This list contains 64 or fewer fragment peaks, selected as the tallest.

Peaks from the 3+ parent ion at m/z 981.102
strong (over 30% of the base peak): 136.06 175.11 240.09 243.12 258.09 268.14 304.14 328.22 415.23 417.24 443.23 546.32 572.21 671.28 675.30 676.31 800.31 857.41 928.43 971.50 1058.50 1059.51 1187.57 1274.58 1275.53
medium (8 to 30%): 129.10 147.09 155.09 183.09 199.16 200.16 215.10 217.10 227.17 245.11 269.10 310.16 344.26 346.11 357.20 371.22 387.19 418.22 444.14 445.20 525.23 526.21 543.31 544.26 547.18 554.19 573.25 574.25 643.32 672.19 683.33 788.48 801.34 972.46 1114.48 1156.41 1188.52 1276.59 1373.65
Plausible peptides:
1. ATLEQPETDEVEQVSESNS[Phospho]IEELER (probable)
Mods: phosphorylation on S19; Molecular formula: C117H190N31O55P; Calculated mass: 2940.2761 Da; Protein match: STE20-like serine/threonine-protein kinase (Slk, O54988); Position in protein: 629-653; Species: Mus musculus; Order taken from the database: A1-E4, P6-E10, V11-E12, Q13-S15, S17-S19
Labelled peaks: 155.09 [b2-H2O], 175.11 [y1], 258.09 [a3], 268.14 [b3-H2O], 304.14 [y2], 387.19 [a4], 415.23 [b4], 417.24 [y3], 418.22 [y3 13C], 525.23 [b5-H2O], 543.31 [b5], 546.32 [y4], 547.18 [y4 13C], 643.32 [y10^2], 675.30 [y5], 788.48 [y6], 800.31 [y13^2], 857.41 [y7-H3PO4], 971.50 [y8-H3PO4], 972.46 [y8-H3PO4 13C], 1058.50 [y9-H3PO4], 1059.51 [y9-H3PO4 13C], 1114.48 [b10], 1156.41 [y9], 1187.57 [y10-H3PO4], 1188.52 [y10-H3PO4 13C], 1274.58 [y11-H3PO4], 1275.53 [y11-H3PO4 13C], 1373.65 [y12-H3PO4]

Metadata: Species of origin: Mus musculus. Run on Orbitrap Fusion Lumos. Expect fragment mass errors of up to 0.5 m/z.